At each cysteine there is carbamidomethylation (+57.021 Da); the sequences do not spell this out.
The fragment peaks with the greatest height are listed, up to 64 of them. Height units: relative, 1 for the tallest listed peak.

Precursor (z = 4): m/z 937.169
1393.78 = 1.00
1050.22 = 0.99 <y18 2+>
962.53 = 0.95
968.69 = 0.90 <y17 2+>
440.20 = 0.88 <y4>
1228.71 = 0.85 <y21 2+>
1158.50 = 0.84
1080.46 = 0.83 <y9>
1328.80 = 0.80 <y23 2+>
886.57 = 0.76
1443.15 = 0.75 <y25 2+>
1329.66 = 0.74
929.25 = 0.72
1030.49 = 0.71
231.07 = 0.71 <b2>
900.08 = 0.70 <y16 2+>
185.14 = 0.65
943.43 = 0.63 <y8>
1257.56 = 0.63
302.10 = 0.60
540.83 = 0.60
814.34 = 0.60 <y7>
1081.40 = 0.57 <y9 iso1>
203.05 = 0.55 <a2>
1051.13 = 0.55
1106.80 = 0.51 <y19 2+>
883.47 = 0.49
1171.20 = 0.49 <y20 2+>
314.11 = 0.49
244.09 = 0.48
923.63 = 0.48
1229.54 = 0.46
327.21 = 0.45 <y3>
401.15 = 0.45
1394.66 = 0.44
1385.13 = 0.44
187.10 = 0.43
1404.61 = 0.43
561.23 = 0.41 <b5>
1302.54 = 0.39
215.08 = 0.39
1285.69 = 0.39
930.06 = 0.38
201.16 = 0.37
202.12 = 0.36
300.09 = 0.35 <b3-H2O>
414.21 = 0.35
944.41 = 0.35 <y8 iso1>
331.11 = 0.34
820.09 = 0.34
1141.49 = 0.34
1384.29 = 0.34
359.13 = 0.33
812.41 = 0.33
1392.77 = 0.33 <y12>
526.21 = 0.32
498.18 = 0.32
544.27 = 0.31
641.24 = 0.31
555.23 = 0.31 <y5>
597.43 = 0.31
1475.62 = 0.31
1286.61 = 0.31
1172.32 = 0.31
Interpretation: DDSNESDVVESLDEIYHTGTFAQIHEMQDLGDK(+8) (confidence 99%)
PTMs: a heavy SILAC label on K33
Bonds covered: 17 of 32
Source protein: Lon protease homolog, mitochondrial (LONP1, P36776)
Observed mass: 3744.647 Da
Order taken from the database: S3-E5, S6-V8, V9-E10, S11-L12, T18-F21, A22-I24, M27-Q28, G31-K33

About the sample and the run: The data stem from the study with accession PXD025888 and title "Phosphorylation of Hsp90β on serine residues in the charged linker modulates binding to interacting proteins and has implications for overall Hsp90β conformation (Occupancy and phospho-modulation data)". In terms of species, the sample is from Homo sapiens. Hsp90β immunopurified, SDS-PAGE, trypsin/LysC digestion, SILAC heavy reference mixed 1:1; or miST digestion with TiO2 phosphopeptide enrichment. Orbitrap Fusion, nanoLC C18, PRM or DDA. Data acquired on Orbitrap Fusion. The fragment scans are low resolution (about ±0.5 m/z).